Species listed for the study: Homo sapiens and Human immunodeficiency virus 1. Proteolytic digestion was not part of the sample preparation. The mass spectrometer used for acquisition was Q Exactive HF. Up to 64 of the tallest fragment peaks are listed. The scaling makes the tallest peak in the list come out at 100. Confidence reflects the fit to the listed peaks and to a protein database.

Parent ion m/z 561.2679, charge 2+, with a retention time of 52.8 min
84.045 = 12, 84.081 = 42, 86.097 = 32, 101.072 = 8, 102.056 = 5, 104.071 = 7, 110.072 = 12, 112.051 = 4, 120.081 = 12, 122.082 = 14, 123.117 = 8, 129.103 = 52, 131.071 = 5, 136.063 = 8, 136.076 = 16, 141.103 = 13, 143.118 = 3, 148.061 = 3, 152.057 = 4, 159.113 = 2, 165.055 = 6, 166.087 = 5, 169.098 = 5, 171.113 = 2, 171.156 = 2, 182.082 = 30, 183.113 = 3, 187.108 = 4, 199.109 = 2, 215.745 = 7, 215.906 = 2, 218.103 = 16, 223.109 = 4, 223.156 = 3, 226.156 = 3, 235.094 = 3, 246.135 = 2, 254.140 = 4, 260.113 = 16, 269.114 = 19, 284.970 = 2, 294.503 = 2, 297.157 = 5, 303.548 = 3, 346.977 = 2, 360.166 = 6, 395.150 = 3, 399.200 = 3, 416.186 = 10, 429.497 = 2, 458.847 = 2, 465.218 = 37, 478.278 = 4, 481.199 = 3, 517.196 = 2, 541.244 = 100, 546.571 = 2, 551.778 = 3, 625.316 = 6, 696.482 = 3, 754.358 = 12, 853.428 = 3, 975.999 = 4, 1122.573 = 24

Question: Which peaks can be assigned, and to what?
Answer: 84.045 is immonium E-H2O, 86.097 is immonium L/I, 102.056 is immonium E, 110.072 is immonium H, 136.076 is immonium Y, 182.082 is y1, 223.156 is a2, 269.114 is y2, 478.278 is b4, 625.316 is b5, 754.358 is b6, 853.428 is b7

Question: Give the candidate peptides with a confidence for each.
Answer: HINLM[Oxidation]EVSY
Confidence in the match: 99%

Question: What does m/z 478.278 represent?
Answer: The annotation at m/z 478.278 is b4, which stands for the first 4 residues (HINL), charge 1+.

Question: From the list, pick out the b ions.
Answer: b4, b5, b6 and b7.

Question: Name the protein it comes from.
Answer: Phosphatidylinositol 3,4,5-trisphosphate-dependent Rac exchanger 1 protein (PREX1, Q8TCU6, Homo sapiens), residues 973 to 981.

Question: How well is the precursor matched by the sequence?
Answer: The calculated m/z is 561.2684, so the error is -0.9 ppm.